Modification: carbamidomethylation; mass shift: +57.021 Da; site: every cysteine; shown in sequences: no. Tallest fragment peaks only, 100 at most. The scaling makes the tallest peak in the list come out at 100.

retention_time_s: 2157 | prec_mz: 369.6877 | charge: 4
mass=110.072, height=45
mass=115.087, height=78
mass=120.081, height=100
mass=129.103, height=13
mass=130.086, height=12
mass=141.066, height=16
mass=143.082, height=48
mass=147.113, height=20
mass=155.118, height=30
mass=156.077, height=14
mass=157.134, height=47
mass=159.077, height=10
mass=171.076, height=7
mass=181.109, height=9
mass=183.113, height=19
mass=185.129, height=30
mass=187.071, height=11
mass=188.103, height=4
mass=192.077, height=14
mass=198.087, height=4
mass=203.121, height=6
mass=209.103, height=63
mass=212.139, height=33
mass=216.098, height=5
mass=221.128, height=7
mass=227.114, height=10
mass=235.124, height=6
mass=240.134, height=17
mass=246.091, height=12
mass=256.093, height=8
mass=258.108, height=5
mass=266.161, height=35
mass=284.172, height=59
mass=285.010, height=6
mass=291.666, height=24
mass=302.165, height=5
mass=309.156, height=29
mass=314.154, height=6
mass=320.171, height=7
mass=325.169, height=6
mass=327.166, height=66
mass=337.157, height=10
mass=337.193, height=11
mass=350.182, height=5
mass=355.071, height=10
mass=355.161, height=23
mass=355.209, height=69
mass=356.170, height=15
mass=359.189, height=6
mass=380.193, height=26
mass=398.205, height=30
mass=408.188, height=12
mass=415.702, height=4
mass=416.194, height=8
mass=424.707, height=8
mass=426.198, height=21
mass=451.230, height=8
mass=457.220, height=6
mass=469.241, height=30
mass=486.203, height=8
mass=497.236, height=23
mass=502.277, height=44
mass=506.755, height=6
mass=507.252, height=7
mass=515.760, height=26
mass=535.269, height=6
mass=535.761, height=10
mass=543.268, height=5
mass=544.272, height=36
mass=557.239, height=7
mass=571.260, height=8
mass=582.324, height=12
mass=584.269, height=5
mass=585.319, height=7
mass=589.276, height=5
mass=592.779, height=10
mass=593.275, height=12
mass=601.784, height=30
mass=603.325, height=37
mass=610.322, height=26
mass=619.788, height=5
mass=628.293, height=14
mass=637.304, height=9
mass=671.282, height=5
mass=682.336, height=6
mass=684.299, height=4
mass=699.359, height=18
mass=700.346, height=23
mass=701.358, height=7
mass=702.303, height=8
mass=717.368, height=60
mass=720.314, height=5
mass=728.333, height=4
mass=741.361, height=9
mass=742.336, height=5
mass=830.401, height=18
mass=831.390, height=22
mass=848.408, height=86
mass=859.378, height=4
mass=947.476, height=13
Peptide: LAADGTVMNTFAHK
Match probability: 99%
Other contenders: n/a
Mods: none | Monoisotopic mass: 1474.7238 Da | Precursor mass error: -1.5 ppm | Share of listed intensity explained: 64% | Cleavages seen: 10 of 13 | Protein: Heat shock protein beta-7 (HSPB7, Q9UBY9) | Residues: 112-125 | Species: Homo sapiens
Fragment matches: y1 147.113 | y2 284.172 | y3 355.209 | y4 502.277 | y5 603.325 | y5++ 302.165 | y6 717.368 | y6++ 359.189 | y7 848.408 | y7++ 424.707 | y8 947.476 | y9+++ 350.182 | b2 185.129 | y1-H2O 129.103 | y1-NH3 130.086 | y2-H2O 266.161 | y5-H2O 585.319 | y6-H2O 699.359 | y6-NH3 700.346 | y7-H2O 830.401 | y7-NH3 831.390 | y7-H2O++ 415.702 | y7-NH3++ 416.194 | y9-H2O++ 515.760 | y10-H2O++ 544.272 | y11-H2O++ 601.784 | y12-H2O++ 637.304 | b7-H2O 610.322 | b8-H2O 741.361 | a2 157.134 | AA-CO internal 115.087 | GT-H2O internal 141.066 | AA internal 143.082 | GT internal 159.077 | AH-CO internal 181.109 | AD internal 187.071 | NT-CO internal 188.103 | NT-H2O internal 198.087 | AH internal 209.103 | NT internal 216.098 | MN internal 246.091 | AAD internal 258.108 | FAH internal 356.170 | TFAH internal 457.220 | Imm-H 110.072 | Imm-F 120.081

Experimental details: Species sampled: Homo sapiens. Peptides were produced with trypsin as the protease. The method of fragmentation was HCD.